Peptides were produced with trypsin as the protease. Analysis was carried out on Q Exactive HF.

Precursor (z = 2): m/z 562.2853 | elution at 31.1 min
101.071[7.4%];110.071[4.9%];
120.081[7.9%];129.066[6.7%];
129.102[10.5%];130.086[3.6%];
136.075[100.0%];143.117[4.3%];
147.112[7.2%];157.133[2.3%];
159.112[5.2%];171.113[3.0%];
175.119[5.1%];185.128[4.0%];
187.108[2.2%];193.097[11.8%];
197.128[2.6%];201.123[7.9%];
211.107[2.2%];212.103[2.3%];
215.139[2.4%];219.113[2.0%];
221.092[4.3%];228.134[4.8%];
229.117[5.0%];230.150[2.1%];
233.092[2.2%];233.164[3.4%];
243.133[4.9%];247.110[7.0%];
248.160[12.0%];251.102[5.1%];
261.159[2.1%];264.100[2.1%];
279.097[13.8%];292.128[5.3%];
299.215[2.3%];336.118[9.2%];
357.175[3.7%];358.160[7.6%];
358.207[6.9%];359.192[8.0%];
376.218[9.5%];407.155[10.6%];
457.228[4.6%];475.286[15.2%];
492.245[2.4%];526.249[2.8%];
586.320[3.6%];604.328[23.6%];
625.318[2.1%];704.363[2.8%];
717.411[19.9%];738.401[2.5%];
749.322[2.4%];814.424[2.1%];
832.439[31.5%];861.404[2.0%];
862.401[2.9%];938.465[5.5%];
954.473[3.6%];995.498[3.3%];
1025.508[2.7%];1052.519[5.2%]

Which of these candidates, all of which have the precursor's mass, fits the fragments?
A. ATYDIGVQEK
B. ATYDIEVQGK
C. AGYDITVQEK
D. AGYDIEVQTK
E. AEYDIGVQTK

Option D, AGYDIEVQTK.

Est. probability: 0.99
Ions assigned:
- 101.071: a2
- 129.066: b2
- 129.102: y1-H2O
- 130.086: y1-NH3
- 136.075: imm(Y)
- 147.112: y1
- 193.097: internal-GY-CO
- 201.123: internal-DI-CO
- 215.139: internal-IE-CO
- 221.092: internal-GY
- 228.134: internal-VQ
- 229.117: internal-DI
- 230.150: y2-H2O
- 243.133: internal-IE
- 248.160: y2
- 251.102: internal-YD-CO
- 279.097: internal-YD
- 292.128: b3
- 336.118: internal-GYD
- 357.175: internal-EVQ
- 358.160: internal-DIE
- 358.207: y3-H2O
- 359.192: y3-NH3
- 376.218: y3
- 407.155: b4
- 457.228: internal-DIEV
- 475.286: y4
- 586.320: y5-H2O
- 604.328: y5
- 717.411: y6
- 814.424: y7-H2O
- 832.439: y7
- 995.498: y8
- 1052.519: y9